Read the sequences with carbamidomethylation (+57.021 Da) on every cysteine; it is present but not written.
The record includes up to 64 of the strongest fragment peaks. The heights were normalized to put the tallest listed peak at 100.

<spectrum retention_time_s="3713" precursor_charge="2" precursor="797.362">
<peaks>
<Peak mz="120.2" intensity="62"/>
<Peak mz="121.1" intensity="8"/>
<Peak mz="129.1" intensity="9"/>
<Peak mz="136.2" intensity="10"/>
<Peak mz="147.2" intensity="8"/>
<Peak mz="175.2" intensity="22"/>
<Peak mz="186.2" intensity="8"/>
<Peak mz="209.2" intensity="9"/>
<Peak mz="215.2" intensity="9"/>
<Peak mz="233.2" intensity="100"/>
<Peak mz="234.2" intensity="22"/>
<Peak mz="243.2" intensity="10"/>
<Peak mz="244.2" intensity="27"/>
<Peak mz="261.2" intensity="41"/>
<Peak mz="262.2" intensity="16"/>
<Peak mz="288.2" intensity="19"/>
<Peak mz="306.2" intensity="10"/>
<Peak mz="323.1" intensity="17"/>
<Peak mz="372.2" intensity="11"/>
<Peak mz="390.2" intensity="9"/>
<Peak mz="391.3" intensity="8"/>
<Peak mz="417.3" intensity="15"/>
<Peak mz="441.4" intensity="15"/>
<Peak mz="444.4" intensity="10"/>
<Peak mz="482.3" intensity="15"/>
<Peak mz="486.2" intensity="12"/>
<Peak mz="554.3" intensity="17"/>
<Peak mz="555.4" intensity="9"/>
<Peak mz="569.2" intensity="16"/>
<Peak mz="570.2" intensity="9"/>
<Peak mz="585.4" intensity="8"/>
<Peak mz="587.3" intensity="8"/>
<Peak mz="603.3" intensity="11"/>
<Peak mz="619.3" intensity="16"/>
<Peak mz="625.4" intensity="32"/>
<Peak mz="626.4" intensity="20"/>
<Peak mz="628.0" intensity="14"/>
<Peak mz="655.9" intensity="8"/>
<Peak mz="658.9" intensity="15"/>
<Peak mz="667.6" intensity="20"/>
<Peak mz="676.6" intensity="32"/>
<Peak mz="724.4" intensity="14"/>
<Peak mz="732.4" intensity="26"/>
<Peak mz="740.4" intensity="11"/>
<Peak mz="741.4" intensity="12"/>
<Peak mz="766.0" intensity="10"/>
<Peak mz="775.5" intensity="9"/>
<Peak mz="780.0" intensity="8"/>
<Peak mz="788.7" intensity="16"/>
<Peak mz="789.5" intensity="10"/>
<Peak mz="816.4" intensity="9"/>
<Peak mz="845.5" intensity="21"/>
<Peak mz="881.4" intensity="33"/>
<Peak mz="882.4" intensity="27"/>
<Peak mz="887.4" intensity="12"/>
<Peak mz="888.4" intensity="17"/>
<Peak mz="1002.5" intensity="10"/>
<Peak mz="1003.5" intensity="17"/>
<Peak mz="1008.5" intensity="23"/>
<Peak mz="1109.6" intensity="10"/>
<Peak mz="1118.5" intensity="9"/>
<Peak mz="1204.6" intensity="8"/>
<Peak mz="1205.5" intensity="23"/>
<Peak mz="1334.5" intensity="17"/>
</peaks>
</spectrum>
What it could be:
#1 FLESDDFDAHEIR	near certain
Mods: none
Monoisotopic mass: 1592.7107 Da
Share of listed intensity explained: 30%
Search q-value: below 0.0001
Measured neutral mass: 1592.709 Da
Order not fixed by the main ion series: F1-L2, S4-D5
Annotation: {"y1": 175.2, "a2": 233.2, "b2-H2O": 243.2, "b2": 261.2, "y2": 288.2, "b3-H2O": 372.2, "b3": 390.2, "y3": 417.3, "y7++": 444.4, "y4": 554.3, "y5": 625.4, "y6": 740.4, "y7": 887.4, "y8": 1002.5, "y10": 1204.6}

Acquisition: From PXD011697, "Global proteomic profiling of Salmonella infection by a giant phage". The sample: organism: Salmonella enterica serovar Typhimurium; material: cells; medium: M9CA medium with glucose. Proteins were digested with trypsin. Measured on Orbitrap Fusion Lumos. Fragment tolerance: 0.5 m/z.